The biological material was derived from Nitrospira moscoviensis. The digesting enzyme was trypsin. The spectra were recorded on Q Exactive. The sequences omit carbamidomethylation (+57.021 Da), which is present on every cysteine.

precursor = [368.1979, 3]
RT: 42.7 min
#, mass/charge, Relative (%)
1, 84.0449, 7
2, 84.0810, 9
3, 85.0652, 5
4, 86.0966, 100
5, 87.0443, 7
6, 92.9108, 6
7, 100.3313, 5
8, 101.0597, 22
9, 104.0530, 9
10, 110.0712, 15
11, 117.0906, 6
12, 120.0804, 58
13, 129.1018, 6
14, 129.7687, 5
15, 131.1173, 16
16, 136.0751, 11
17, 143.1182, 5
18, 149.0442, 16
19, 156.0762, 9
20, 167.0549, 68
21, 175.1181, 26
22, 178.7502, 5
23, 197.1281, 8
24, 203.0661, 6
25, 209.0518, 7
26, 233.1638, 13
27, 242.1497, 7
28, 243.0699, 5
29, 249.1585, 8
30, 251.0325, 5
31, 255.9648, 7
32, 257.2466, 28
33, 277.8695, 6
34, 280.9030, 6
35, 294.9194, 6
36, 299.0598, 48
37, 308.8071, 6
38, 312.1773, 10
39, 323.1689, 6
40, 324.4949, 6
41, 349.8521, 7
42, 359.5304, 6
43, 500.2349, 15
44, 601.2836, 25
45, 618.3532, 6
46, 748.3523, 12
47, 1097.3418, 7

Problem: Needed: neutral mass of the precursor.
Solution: Result 1101.572 Da; calc: (m/z − 1.00728) × 3.

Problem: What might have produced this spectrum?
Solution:
1. LQLFTGMHR (prob. 0.99)

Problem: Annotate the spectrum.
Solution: 86.0966 imm(L/I) | 120.0804 imm(F) | 175.1181 y1 | 601.2836 y5 | 110.0712 imm(H) | 500.2349 y4 | 748.3523 y6 | 312.1773 y2 | 104.0530 imm(M) | 242.1497 b2 | 84.0449 imm(Q-NH3)

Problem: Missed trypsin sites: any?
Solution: No.

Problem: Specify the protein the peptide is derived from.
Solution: Glycosyl transferase, family 2 (NITMOv2_4432, A0A0K2GJK4), residues 175 to 183.